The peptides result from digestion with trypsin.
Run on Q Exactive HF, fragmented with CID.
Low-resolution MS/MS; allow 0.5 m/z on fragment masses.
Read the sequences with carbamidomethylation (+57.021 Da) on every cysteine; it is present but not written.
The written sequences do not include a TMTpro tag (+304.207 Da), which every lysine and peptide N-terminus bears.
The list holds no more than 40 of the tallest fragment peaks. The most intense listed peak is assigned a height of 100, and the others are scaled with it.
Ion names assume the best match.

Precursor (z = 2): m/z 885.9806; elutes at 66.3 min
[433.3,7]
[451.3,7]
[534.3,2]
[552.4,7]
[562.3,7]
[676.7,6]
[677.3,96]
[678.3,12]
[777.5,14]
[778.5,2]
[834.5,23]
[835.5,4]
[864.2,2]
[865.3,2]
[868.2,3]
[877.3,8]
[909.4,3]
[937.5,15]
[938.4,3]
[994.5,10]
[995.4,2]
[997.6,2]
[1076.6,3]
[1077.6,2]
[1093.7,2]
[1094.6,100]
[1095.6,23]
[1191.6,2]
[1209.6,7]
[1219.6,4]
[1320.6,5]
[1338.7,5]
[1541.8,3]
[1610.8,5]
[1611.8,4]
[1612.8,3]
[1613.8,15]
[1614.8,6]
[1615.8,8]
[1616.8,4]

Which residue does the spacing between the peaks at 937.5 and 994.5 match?
The gap comes to 57.0. The residue that fits is glycine (G), residue mass 57.0.

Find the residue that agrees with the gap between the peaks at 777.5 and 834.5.
gap=57.0; residue=glycine (G); residue mass=57.0

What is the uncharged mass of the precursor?
It comes to 1769.947 Da, via (m/z − 1.00728) × 2.

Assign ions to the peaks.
[(451.3, "y1"), (552.4, "y2"), (777.5, "y4"), (834.5, "y5"), (997.6, "y6"), (1094.6, "y7"), (1209.6, "y8"), (1338.7, "y9"), (562.3, "b2"), (677.3, "b3"), (937.5, "b5"), (994.5, "b6"), (1219.6, "b8"), (1076.6, "y7-H2O"), (909.4, "a5"), (678.3, "b3 13C"), (778.5, "y4 13C"), (835.5, "y5 13C"), (938.4, "b5 13C"), (995.4, "b6 13C"), (1095.6, "y7 13C")]

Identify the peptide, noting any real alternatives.
QEDPYGPQTK 0.99